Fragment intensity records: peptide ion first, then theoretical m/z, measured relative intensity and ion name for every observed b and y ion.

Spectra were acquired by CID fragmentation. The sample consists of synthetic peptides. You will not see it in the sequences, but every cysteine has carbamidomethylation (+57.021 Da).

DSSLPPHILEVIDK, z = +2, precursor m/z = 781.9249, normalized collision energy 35
262.140 15 y2
290.098 18 b3
375.224 25 y3
403.182 17 b4
415.255 1 y7^2+
424.219 1 b8^2+
474.292 43 y4
483.785 98 y8^2+
500.235 5 b5
532.311 21 y9^2+
545.282 2 b10^2+
580.837 999 y10^2+
594.817 3 b11^2+
597.288 2 b6
603.335 17 y5
637.379 59 y11^2+
651.359 5 b12^2+
680.895 34 y12^2+
716.419 40 y6
724.411 143 y13^2+
734.347 15 b7
829.503 36 y7
847.431 28 b8
960.515 17 b9
966.562 30 y8
1063.615 109 y9
1089.557 37 b10
1160.667 705 y10
1188.626 41 b11
1273.751 7 y11
1301.710 47 b12
1360.783 7 y12
1416.737 32 b13

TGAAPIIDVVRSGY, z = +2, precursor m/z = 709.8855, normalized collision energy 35
230.114 84 b3
239.103 5 y2
301.151 133 b4
326.135 28 y3
398.203 13 b5
482.236 190 y4
511.287 72 b6
547.322 45 b11^2+
559.814 499 y10^2+
581.304 115 y5
590.838 41 b12^2+
595.332 179 y11^2+
619.349 97 b13^2+
624.372 112 b7
630.851 15 y12^2+
659.362 8 y13^2+
680.373 92 y6
739.398 33 b8
795.400 210 y7
838.467 68 b9
908.484 174 y8
937.535 124 b10
1021.568 47 y9
1093.636 115 b11
1118.620 999 y10
1180.668 6 b12
1189.658 34 y11
1237.690 6 b13
1260.695 8 y12

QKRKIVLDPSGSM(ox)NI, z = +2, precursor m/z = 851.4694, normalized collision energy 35
246.145 1 y2
393.180 10 y3
413.262 5 b3
433.800 2 b7^2+
480.212 7 y4
491.314 2 b8^2+
537.234 7 y5
539.840 1 b9^2+
541.357 11 b4
583.356 2 b10^2+
624.266 8 y6
645.342 1 y12^2+
654.441 29 b5
655.383 22 b12^2+
721.319 999 y7
723.393 34 y13^2+
728.901 15 b13^2+
753.509 38 b6
785.922 28 b14^2+
787.440 95 y14^2+
836.345 76 y8
866.593 57 b7
949.430 14 y9
981.620 915 b8
1048.498 31 y10
1078.673 4 b9
1161.582 9 y11
1165.705 11 b10
1222.727 5 b11
1289.677 6 y12
1309.759 3 b12
1445.778 6 y13
1456.794 1 b13

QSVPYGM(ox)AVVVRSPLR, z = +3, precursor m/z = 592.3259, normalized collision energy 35
175.119 6 y1
193.132 1 y3^2+
216.098 28 b2
288.203 4 y2
315.166 80 b3
364.232 11 y6^2+
385.256 6 y3
412.219 29 b4
413.767 56 y7^2+
463.301 14 y8^2+
472.288 9 y4
498.819 62 y9^2+
572.337 5 y10^2+
575.282 42 b5
600.848 118 y11^2+
628.389 5 y5
632.304 3 b6
652.345 6 b12^2+
682.379 111 y12^2+
727.457 16 y6
730.906 999 y13^2+
744.387 5 b14^2+
779.339 12 b7
780.440 130 y14^2+
800.929 9 b15^2+
823.956 35 y15^2+
826.526 14 y7
850.376 5 b8
949.445 1 b9
996.631 1 y9

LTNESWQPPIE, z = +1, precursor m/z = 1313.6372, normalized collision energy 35
455.250 999 y4
458.225 10 b4
545.257 7 b5
583.309 50 y5
731.336 42 b6
769.388 20 y6
856.420 11 y7
859.394 328 b7
956.447 39 b8
1099.505 4 y9
1166.584 208 b10

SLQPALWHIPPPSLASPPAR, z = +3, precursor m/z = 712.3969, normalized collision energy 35
201.123 4 b2
246.156 2 y2
264.150 1 y5^2+
329.182 49 b3
343.209 3 y3
356.211 3 y7^2+
426.235 8 b4
440.262 116 y4
448.253 11 y9^2+
467.251 10 b8^2+
496.780 160 y10^2+
497.272 160 b5
523.793 12 b9^2+
527.294 122 y5
545.306 412 y11^2+
572.319 66 b10^2+
598.331 110 y6
601.848 26 y12^2+
610.356 54 b6
620.846 53 b11^2+
669.372 28 b12^2+
670.378 37 y13^2+
763.417 129 y14^2+
769.430 90 b14^2+
796.435 32 b7
798.447 23 y8
804.948 110 b15^2+
819.959 11 y15^2+
848.464 132 b16^2+
855.478 18 y16^2+
895.500 120 y9
904.004 999 y17^2+
933.494 20 b8
945.517 14 b18^2+
968.034 107 y18^2+
981.036 9 b19^2+
992.552 51 y10
1024.576 5 y19^2+
1046.578 182 b9
1089.605 59 y11
1143.631 44 b10
1202.689 5 y12
1240.684 1 b11
1424.769 2 b13
1525.827 1 y14

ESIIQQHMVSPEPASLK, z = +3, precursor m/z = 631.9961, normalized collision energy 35
217.082 16 b2
258.163 11 y5^2+
260.197 13 y2
330.166 34 b3
347.229 5 y3
371.211 520 y7^2+
414.727 495 y8^2+
418.266 18 y4
418.717 18 b7^2+
443.250 22 b4
464.261 24 y9^2+
484.237 27 b8^2+
515.319 182 y5
529.781 13 y10^2+
533.771 152 b9^2+
571.309 33 b5
577.287 108 b10^2+
598.311 135 y11^2+
625.814 110 b11^2+
644.361 42 y6
662.340 398 y12^2+
690.335 28 b12^2+
699.367 8 b6
726.369 999 y13^2+
738.861 14 b13^2+
741.414 633 y7
774.380 17 b14^2+
782.911 490 y14^2+
828.446 735 y8
836.426 8 b7
839.453 179 y15^2+
874.438 17 b16^2+
882.969 34 y16^2+
927.515 55 y9
967.467 12 b8
1058.555 10 y10
1066.535 25 b9
1153.567 20 b10
1195.614 4 y11